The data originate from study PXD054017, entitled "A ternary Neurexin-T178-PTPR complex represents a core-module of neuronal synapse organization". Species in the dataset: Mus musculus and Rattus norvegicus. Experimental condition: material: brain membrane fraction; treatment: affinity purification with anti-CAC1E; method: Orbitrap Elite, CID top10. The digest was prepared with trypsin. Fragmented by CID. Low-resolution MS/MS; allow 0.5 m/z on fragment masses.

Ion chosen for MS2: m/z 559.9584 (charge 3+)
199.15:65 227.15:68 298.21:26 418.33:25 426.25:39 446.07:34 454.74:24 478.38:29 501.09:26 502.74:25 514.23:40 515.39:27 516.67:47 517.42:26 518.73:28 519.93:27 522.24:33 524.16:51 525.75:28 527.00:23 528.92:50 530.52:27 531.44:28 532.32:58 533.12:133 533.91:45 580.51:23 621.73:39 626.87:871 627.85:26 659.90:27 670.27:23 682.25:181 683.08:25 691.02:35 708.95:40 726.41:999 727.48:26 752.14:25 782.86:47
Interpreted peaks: y13 2+ at 726.41, y11 2+ at 626.87, y12-NH3 2+ or y12-H2O 2+ at 682.25, b2 at 227.15, a2 at 199.15, y14 2+ at 782.86, b4 at 426.25, y12 2+ at 691.02, b3 at 298.21
Proposed peptides: {"LLAQPAENHEELSAR": "firm, 99%"}
Mods: none
Molecular formula: C71H116N22O25
Precursor mass error: +3.1 ppm
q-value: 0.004
Order not shown by the fragments: P5-R15